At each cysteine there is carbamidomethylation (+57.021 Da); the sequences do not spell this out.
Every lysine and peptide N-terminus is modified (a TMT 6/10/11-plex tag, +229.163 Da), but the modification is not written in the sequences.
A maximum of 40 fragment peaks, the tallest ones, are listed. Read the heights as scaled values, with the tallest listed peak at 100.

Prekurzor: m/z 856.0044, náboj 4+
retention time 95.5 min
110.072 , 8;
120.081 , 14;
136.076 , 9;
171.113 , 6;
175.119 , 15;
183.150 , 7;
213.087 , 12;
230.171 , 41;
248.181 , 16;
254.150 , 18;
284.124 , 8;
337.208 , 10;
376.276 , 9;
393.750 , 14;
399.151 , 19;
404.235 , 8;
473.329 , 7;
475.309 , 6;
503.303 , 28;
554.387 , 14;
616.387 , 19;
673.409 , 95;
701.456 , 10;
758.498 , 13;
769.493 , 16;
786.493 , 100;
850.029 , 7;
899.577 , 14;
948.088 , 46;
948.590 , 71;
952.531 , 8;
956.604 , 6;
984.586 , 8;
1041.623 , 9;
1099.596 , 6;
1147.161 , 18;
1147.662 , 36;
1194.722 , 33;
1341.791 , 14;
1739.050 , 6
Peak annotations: y(1) +R 175.119, y(7) 769.493, y(9) +NT 984.586, y(11) +PL 1194.722, y(12) +F 1341.791, y(13)++ +K 850.029, y(15)++ +PV 948.088, y(19)++ 1147.161, b(2) +SS 404.235, b(3) +V 503.303, b(4) +I 616.387, b(5) +G 673.409, b(6) +L 786.493, b(7) +I 899.577, b(8) +G 956.604, a(3) 475.309, a(6) 758.498, internal IG 171.113, internal PD 213.087, internal APD 284.124, internal PDAD 399.151, internal PVK 554.387, internal PVKF 701.456, immonium F 120.081, whole tag 230.171, y(15)++ 13C 948.590, y(19)++ 13C 1147.662
Likeliest peptide: SSVIGLIGTAPDADPVKFPLNTPILIASR
Confidence: 99%
Modifications: only the fixed ones
Molecular formula: C151[13C]8H264N36[15N]2O44
Calculated monoisotopic mass: 3419.9798 Da
Precursor mass error: +2.5 ppm
Share of listed intensity explained: 84%
Measured neutral mass: 3419.988 Da
Stretches of unproven order: S1-S2, T9-A10, P11-D14, P15-V16, P19-L20, N21-T22, P23-S28

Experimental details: The sample was sourced from Synechococcus elongatus PCC 7942 = FACHB-805. Proteolysis was carried out with trypsin.